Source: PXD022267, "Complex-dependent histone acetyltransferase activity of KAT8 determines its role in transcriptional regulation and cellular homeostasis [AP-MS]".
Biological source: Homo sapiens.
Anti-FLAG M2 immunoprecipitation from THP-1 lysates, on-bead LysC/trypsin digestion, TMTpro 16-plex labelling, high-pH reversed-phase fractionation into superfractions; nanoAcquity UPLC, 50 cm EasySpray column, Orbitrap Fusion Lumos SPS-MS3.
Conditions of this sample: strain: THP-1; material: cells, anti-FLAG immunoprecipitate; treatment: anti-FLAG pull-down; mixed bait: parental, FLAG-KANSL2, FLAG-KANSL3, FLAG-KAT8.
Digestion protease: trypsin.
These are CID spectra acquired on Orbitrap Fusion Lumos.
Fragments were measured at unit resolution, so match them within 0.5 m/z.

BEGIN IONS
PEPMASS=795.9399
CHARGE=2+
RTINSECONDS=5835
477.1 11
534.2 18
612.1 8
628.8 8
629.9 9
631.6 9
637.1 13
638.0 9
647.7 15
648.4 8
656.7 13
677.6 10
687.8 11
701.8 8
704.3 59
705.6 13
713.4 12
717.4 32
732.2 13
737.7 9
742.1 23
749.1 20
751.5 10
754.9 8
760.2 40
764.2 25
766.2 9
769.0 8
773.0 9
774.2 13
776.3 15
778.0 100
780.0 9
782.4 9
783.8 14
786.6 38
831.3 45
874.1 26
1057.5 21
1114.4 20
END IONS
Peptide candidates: {"(+304.21)-SLLVNPEGPTLM(+15.99)": "about even, 55%"}
Precursor neutral mass: 1589.865 Da
Interpreted peaks: 477.1 y4+; 534.2 y5+; 717.4 b4+; 760.2 y7+; 786.6 p-H2O++; 831.3 b5+; 874.1 y8+; 1057.5 b7+; 1114.4 b8+